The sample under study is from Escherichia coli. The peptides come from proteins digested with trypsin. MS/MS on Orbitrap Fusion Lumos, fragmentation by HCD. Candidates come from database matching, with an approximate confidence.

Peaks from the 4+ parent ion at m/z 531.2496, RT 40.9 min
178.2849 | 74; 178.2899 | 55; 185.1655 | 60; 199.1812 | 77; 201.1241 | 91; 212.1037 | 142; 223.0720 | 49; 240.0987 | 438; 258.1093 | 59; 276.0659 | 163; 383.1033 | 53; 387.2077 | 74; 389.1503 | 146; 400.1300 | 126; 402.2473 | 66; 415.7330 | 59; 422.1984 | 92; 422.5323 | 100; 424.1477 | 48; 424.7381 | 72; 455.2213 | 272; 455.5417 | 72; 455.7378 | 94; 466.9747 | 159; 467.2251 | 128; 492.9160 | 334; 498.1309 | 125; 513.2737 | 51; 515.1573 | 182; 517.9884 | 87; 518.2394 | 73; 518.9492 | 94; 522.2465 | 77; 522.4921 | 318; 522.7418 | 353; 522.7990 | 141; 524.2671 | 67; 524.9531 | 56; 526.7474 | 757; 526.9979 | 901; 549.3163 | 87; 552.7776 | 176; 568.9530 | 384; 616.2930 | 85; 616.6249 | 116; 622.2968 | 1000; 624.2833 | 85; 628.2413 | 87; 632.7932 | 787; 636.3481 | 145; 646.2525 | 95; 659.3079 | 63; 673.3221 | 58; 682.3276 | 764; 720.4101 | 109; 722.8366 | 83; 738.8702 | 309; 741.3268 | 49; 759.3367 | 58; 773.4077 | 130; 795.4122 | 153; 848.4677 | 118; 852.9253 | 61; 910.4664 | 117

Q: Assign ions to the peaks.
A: y15^3+ = 622.2968, precursor-NH3^4+ = 526.9979, y10^2+ = 632.7932, y11^2+ = 682.3276, precursor-H2O^4+ = 526.7474, b2-H2O = 240.0987, y14^3+ = 568.9530, y12^3+ = 492.9160, y12^2+ = 738.8702, y11^3+ = 455.2213, b4-H2O = 515.1573, y9^2+ = 552.7776, int(C[Carbamidomethyl]D) = 276.0659, y15^4+ = 466.9747, y13^2+ = 795.4122, int(C[Carbamidomethyl]DL) = 389.1503, y5 = 636.3481, y6 = 773.4077, y15^4+ isotope = 467.2251, b3-H2O = 400.1300, y7 = 910.4664, y10^3+ isotope = 422.5323, b5 = 646.2525, y7^2+ = 455.7378, y10^3+ = 422.1984, y4 = 549.3163, b5-H2O = 628.2413, y10-NH3^2+ = 624.2833, y6^2+ = 387.2077, y8^2+ = 524.2671, y3 = 402.2473, y14^2+ = 852.9253, b2 = 258.1093, b6 = 759.3367, y11-H2O^2+ = 673.3221, b6-H2O = 741.3268

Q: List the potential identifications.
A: EQC[Carbamidomethyl]DLLVC[Carbamidomethyl]GHHHSFINR
Chance of being right: 99%
Other candidates: n/a